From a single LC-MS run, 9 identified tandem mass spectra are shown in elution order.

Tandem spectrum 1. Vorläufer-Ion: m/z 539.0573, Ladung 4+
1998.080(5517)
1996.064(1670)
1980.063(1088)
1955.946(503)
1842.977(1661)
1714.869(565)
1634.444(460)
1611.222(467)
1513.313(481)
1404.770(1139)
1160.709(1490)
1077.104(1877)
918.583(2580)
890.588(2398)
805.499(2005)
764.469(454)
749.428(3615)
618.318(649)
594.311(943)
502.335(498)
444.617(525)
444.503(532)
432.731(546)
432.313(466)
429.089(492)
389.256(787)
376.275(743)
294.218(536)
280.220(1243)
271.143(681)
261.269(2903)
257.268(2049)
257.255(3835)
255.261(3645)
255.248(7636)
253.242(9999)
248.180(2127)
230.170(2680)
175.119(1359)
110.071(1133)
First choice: [+229.1629]-K[+229.1629]MSLIEEDGC[+57.0215]K[+229.1629]R (secure, 99%)
Modified residues: a TMT 6/10/11-plex tag on the N-terminus, a TMT 6/10/11-plex tag on K1, carbamidomethylation on C10 and a TMT 6/10/11-plex tag on K11
Explained intensity: 28%
What each peak is: y1 = 175.12; whole tag = 230.17; b1^2 = 294.22; y5^2 = 432.73; y8^2 = 618.32; y4 = 749.43; b3 = 805.50; a4 = 890.59; b4 = 918.58; prec^2 = 1077.10; b6 = 1160.71; b8 = 1404.77

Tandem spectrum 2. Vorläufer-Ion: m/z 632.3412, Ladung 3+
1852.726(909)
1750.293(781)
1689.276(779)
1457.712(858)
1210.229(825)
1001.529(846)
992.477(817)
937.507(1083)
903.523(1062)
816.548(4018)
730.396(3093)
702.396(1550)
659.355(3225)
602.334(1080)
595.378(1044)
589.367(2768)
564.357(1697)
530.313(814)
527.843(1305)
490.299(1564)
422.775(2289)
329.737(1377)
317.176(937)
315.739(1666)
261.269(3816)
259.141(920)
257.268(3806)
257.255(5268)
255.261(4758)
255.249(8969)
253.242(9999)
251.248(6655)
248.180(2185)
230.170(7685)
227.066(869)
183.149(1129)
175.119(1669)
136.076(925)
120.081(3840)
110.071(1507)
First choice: [+42.0106]-SDK[+229.1629]GAFDTNVVTLTR (secure, 99%)
Modified residues: acetylation on the N-terminus and a TMT 6/10/11-plex tag on K3
Explained intensity: 31%
What each peak is: imm F = 120.08; y1 = 175.12; b2-H2O = 227.07; whole tag = 230.17; y2-NH3 = 259.14; y4 = 490.30; DK[+229.1629]G internal = 530.31; y5 = 589.37; b3 = 602.33; b4 = 659.36; a5 = 702.40; b5 = 730.40; y8 = 903.52; y9-NH3 = 1001.53

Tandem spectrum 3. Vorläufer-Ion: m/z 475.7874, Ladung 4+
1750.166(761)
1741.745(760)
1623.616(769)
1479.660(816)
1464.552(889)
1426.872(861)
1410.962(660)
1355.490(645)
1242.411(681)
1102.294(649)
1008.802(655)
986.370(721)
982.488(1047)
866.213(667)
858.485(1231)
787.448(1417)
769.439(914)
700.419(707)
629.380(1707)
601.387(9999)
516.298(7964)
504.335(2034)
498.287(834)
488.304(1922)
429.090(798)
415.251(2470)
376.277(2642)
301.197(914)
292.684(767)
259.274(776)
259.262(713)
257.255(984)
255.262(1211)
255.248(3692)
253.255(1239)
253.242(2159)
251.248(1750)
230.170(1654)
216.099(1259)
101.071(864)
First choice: [+229.1629]-ANTIASALSQIPQK[+229.1629] (secure, 99%)
Modified residues: a TMT 6/10/11-plex tag on the N-terminus and a TMT 6/10/11-plex tag on K14
Explained intensity: 62%
What each peak is: imm Q = 101.07; NT internal = 216.10; whole tag = 230.17; y3-NH3^2 = 292.68; y3^2 = 301.20; y1 = 376.28; b2 = 415.25; a3 = 488.30; b3-H2O = 498.29; y2 = 504.34; b3 = 516.30; y3 = 601.39; b4 = 629.38; b5 = 700.42; b6-H2O = 769.44; b6 = 787.45; b7 = 858.49

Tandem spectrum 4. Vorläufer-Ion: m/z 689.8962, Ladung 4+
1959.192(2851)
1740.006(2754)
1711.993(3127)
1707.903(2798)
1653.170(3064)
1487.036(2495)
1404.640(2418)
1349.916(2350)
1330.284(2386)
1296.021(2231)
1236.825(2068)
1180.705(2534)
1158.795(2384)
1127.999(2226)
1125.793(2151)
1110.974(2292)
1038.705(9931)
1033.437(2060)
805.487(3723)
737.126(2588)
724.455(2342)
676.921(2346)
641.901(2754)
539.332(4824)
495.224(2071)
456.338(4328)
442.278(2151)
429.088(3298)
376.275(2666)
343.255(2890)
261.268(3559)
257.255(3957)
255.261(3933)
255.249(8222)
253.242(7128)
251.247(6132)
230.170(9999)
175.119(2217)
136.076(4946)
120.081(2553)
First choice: [+229.1629]-LIPQK[+229.1629]PM[+15.9949]VVEPFSNYPPLGR (probable, 90%)
Modified residues: a TMT 6/10/11-plex tag on the N-terminus, a TMT 6/10/11-plex tag on K5 and oxidation on M7
Explained intensity: 36%
What each peak is: imm F = 120.08; imm Y = 136.08; y1 = 175.12; whole tag = 230.17; b1 = 343.26; y4 = 442.28; b2 = 456.34; y5 = 539.33; b7^2 = 641.90; b10^2 = 805.49; b5 = 1038.71

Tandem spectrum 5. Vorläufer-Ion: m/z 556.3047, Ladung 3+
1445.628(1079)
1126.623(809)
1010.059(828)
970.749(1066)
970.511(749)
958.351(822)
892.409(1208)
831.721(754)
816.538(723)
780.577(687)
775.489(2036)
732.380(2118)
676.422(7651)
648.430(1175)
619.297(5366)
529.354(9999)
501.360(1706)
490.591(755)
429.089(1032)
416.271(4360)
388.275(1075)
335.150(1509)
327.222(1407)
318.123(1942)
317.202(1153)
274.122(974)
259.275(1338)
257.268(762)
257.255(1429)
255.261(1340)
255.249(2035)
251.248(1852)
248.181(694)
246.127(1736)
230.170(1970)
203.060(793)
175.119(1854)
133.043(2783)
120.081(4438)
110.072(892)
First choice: [+229.1629]-SVLFVC[+57.0215]LGNIC[+57.0215]R (secure, 99%)
Modified residues: a TMT 6/10/11-plex tag on the N-terminus, carbamidomethylation on C6 and carbamidomethylation on C11
Explained intensity: 72%
What each peak is: imm F = 120.08; imm C(cam) = 133.04; y1 = 175.12; whole tag = 230.17; C[+57.0215]L-CO internal = 246.13; C[+57.0215]L internal = 274.12; b1 = 317.20; y2-NH3 = 318.12; y2 = 335.15; a2 = 388.28; b2 = 416.27; a3 = 501.36; b3 = 529.35; y5 = 619.30; a4 = 648.43; b4 = 676.42; y6 = 732.38; b5 = 775.49; y7 = 892.41

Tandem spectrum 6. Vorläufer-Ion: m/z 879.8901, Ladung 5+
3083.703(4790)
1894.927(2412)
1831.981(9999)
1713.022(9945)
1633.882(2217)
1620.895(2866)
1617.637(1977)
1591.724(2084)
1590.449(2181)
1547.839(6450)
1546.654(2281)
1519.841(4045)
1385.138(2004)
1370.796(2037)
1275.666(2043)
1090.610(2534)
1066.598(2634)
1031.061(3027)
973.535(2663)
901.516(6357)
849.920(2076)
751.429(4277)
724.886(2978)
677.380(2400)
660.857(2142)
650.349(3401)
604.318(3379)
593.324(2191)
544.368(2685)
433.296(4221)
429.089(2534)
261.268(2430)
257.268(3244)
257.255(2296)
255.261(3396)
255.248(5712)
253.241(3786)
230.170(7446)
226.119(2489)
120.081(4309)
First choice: [+229.1629]-FTYPTRPDIQVLNGLNVSVK[+229.1629]PGQTLAFVGSSGC[+57.0215]GK[+229.1629] (probable, 90%)
Modified residues: a TMT 6/10/11-plex tag on the N-terminus, a TMT 6/10/11-plex tag on K20, carbamidomethylation on C33 and a TMT 6/10/11-plex tag on K35
Explained intensity: 37%
What each peak is: imm F = 120.08; whole tag = 230.17; y2 = 433.30; y3 = 593.32; b8^2 = 604.32; y4 = 650.35; b9^2 = 660.86; b10^2 = 724.89; b25^3 = 1066.60; a11 = 1519.84; b11 = 1547.84; b14 = 1831.98

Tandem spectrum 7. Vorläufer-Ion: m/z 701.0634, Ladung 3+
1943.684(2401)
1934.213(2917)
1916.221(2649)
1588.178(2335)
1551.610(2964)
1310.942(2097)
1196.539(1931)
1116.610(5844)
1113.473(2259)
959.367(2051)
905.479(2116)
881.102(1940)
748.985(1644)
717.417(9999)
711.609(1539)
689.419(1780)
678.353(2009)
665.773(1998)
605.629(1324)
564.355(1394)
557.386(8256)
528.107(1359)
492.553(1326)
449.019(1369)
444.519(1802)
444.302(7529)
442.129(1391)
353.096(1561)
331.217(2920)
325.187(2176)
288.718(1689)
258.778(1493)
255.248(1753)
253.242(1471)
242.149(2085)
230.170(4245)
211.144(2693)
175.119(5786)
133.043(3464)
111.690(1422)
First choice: [+229.1629]-TLLC[+57.0215]PATPINLQFLDR (probable, 90%)
Modified residues: a TMT 6/10/11-plex tag on the N-terminus and carbamidomethylation on C4
Explained intensity: 46%
What each peak is: imm C(cam) = 133.04; y1 = 175.12; whole tag = 230.17; PIN internal = 325.19; b1 = 331.22; b2 = 444.30; b3 = 557.39; y5 = 678.35; a4 = 689.42; b4 = 717.42; y7 = 905.48

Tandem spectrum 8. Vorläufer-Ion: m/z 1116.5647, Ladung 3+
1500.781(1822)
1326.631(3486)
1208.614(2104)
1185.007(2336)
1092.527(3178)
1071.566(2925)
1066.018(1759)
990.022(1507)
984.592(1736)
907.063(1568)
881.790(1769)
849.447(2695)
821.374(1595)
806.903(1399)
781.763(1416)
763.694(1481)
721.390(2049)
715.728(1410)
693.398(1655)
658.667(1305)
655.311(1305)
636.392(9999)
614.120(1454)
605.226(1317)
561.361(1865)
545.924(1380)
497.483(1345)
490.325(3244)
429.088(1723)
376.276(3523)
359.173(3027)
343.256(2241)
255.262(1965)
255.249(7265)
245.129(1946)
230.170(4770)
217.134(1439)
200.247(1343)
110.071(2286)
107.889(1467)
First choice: [+229.1629]-LFAC[+57.0215]QQDFSPFNVVAWHGNYTPYK[+229.1629] (probable, 90%)
Modified residues: a TMT 6/10/11-plex tag on the N-terminus, carbamidomethylation on C4 and a TMT 6/10/11-plex tag on K24
Explained intensity: 56%
What each peak is: imm H = 110.07; PF-CO internal = 217.13; whole tag = 230.17; PF internal = 245.13; b1 = 343.26; PFN internal = 359.17; y1 = 376.28; b2 = 490.33; b3 = 561.36; y3 = 636.39; a4 = 693.40; b4 = 721.39; b5 = 849.45; y7 = 1071.57; b7 = 1092.53; y8 = 1208.61; b9 = 1326.63

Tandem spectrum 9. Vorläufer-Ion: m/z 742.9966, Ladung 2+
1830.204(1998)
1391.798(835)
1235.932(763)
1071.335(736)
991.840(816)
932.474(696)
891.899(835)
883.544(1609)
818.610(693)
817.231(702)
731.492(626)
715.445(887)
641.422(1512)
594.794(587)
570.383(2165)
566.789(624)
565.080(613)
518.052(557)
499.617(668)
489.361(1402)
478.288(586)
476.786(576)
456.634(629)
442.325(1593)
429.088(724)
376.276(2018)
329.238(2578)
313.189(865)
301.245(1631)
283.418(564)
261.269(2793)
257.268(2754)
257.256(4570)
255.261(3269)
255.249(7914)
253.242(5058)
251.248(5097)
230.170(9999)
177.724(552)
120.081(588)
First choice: [+229.1629]-VLQALELLK[+229.1629] (secure, 99%)
Modified residues: a TMT 6/10/11-plex tag on the N-terminus and a TMT 6/10/11-plex tag on K9
Explained intensity: 35%
What each peak is: whole tag = 230.17; a1 = 301.25; LQA internal = 313.19; b1 = 329.24; y1 = 376.28; b2 = 442.33; y2 = 489.36; b3 = 570.38; b4 = 641.42; y4 = 731.49; b6 = 883.54

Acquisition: The specimen is from Cyprinodon variegatus. The sample: run type: fraction series; material: liver; sex: male; TMT mix: 5 ethinyl estradiol 100 ng/L pools and 5 solvent control (DMSO) pools; time: 7 days exposure. The protease here was trypsin. Spectra were acquired on LTQ Orbitrap Elite.